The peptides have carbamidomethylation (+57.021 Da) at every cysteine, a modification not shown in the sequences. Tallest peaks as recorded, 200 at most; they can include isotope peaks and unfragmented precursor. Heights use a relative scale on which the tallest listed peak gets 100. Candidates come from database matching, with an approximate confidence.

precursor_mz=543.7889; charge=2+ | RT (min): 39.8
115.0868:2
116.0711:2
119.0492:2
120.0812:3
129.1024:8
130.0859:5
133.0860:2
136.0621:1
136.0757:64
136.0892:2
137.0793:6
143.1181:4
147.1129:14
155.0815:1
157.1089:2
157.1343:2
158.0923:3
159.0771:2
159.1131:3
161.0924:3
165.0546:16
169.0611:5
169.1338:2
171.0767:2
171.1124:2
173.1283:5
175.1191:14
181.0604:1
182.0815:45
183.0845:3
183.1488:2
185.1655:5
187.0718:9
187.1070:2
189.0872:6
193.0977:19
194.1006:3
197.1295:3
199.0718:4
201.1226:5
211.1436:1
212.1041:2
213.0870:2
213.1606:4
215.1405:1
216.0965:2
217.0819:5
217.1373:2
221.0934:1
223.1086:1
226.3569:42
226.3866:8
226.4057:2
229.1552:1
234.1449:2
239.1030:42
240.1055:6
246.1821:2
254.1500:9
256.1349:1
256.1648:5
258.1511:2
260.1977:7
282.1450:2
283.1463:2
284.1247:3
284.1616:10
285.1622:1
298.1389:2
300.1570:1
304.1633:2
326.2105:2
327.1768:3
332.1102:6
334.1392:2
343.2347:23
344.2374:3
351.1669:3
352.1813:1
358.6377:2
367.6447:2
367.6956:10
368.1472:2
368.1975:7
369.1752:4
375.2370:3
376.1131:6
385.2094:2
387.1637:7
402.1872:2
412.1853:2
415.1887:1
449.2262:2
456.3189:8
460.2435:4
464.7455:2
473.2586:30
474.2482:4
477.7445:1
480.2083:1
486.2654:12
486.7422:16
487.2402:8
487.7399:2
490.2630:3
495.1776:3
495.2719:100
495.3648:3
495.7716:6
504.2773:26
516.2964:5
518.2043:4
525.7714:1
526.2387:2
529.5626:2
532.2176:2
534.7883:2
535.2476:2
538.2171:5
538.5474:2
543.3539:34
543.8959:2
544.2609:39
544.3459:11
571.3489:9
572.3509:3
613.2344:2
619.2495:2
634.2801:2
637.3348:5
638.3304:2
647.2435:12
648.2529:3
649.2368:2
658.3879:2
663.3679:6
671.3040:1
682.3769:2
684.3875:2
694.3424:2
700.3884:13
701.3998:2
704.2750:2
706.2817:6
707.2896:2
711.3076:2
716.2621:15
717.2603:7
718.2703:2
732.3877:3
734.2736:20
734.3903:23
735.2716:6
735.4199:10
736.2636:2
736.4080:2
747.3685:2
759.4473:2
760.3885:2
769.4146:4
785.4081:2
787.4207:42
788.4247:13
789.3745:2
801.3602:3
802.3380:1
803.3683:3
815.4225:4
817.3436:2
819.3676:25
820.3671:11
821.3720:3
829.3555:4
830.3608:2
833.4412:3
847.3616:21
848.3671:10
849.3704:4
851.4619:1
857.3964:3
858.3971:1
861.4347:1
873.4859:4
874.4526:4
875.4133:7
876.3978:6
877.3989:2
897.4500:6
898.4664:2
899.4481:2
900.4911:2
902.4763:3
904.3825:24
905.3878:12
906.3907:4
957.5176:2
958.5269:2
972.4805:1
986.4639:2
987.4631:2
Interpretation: EGISEDLPVK
Estimated probability: 0.90
Competing matches: none
Calculated monoisotopic mass: 1085.5605 Da
Bond coverage: 8 of 9
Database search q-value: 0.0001
Species: Homo sapiens
Neutral mass: 1085.563 Da
Order not shown by the fragments: E1-G2
Peak assignments:
129.1024	y1-H2O
130.0859	y1-NH3
147.1129	y1
159.0771	a2
169.0611	b2-H2O
187.0718	b2
229.1552	y2-NH3
246.1821	y2
282.1450	b3-H2O
300.1570	b3
326.2105	y3-NH3
343.2347	y3
344.2374	y3 13C
369.1752	b4-H2O
385.2094	y7-H2O++
456.3189	y4
534.7883	prec-H2O++
571.3489	y5
572.3509	y5 13C
682.3769	y6-H2O
700.3884	y6
769.4146	y7-H2O
787.4207	y7
788.4247	y7 13C

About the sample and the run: organism=Homo sapiens. Experimental condition: strain: MCF7; material: cells; extract: pan-14-3-3 immunoprecipitation. Cleavage enzyme: trypsin. Which instrument and fragmentation? Orbitrap Exploris 480 and HCD.